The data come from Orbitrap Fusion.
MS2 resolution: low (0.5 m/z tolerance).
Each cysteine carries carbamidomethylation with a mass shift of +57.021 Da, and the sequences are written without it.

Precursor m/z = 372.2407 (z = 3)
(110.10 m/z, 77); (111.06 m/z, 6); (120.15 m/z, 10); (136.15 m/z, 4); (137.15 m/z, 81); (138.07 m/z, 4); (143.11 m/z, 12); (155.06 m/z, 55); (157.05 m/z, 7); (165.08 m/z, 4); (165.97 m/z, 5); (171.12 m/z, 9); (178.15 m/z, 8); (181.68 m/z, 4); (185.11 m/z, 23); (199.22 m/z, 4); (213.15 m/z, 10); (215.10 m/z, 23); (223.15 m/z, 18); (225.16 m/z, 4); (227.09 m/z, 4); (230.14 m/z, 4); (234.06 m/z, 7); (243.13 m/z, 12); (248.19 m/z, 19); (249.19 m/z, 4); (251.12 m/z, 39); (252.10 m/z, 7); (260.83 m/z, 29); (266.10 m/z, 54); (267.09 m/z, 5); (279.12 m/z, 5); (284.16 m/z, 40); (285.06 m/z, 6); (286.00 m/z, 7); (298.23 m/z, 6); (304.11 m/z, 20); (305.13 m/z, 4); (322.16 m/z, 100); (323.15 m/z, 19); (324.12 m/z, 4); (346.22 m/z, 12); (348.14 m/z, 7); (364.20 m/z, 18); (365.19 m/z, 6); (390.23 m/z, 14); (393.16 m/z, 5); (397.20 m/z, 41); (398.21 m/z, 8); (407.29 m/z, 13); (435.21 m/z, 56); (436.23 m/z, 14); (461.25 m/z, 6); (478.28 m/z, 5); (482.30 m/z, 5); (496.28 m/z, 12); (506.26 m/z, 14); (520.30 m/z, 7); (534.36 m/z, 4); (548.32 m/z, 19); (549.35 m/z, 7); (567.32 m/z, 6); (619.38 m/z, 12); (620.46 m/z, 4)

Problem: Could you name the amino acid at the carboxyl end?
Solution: Residue: lysine (K).

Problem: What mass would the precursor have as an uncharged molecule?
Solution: 1113.700 Da = 3 × (m/z − 1.00728).

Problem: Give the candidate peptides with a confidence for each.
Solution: ALHLLAVLEK(+8.01) - confident, 99%

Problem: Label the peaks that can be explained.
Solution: 155.06 -> y1, 284.16 -> y2, 397.20 -> y3, 496.28 -> y4, 567.32 -> y5, 185.11 -> b2, 322.16 -> b3, 435.21 -> b4, 548.32 -> b5, 619.38 -> b6, 137.15 -> y1-H2O, 478.28 -> y4-H2O, 304.11 -> b3-H2O, 157.05 -> a2, 407.29 -> b8-H2O²⁺ or a4, 110.10 -> imm(H), 398.21 -> y3 iso1, 436.23 -> b4 iso1, 620.46 -> b6 iso1

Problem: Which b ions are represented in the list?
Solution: b2, b3, b4, b5 and b6.

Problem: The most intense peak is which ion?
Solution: That peak, m/z 322.16, is b3: the first 3 residues (ALH), charge 1+.